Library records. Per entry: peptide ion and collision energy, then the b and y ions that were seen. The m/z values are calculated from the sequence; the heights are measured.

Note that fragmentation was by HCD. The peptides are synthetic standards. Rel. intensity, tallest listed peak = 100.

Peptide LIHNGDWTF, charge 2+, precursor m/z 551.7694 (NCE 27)
166.086 100 y1
227.175 2 b2
267.134 40 y2
364.234 8 b3
418.706 7 b7²⁺
469.230 17 b8²⁺
478.277 3 b4
495.227 4 y8²⁺
650.326 27 b6
836.405 54 b7
876.363 3 y7
937.453 44 b8

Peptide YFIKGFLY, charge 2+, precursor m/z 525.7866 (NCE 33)
182.081 100 y1
295.165 21 y2
311.139 50 b2
609.340 13 b5
627.350 36 y5
740.434 68 y6
756.408 37 b6
869.492 18 b7
887.503 23 y7

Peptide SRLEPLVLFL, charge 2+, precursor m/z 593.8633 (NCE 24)
132.102 3 y1
279.170 43 y2
348.706 1 b6²⁺
392.254 8 y3
398.240 16 b7²⁺
454.782 46 b8²⁺
486.267 4 b4
528.316 24 b9²⁺
696.404 8 b6
701.460 2 y6
795.472 52 b7
908.556 100 b8
1055.625 9 b9

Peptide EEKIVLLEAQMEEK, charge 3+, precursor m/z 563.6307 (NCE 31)
147.113 71 y1
276.155 14 y2
387.187 29 b3
405.198 14 y3
536.238 57 y4
599.340 29 b5
664.297 29 y5
712.424 43 b6
735.334 100 y6
864.377 100 y7
977.461 29 y8

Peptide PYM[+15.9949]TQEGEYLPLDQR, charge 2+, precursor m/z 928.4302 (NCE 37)
175.119 10 y1
261.123 26 b2
303.178 100 y2
408.159 19 b3
418.204 4 y3
509.206 4 b4
531.289 2 y4
628.341 44 y5
637.265 2 b5
741.425 11 y6
904.489 16 y7
1033.531 4 y8
1090.553 25 y9
1219.595 16 y10
1347.654 6 y11
1448.702 10 y12

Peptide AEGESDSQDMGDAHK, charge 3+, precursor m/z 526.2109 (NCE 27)
147.113 3 y1
201.087 31 b2
258.108 3 b3
284.172 2 y2
329.652 2 y6²⁺
355.209 3 y3
387.151 3 b4
470.236 1 y4
494.711 7 y9²⁺
527.257 11 y5
552.225 6 y10²⁺
595.741 26 y11²⁺
658.298 8 y6
660.262 4 y12²⁺
688.773 100 y13²⁺
753.294 9 y14²⁺
773.325 11 y7
901.383 3 y8
919.328 2 b9
988.415 4 y9
1103.442 1 y10
1190.474 3 y11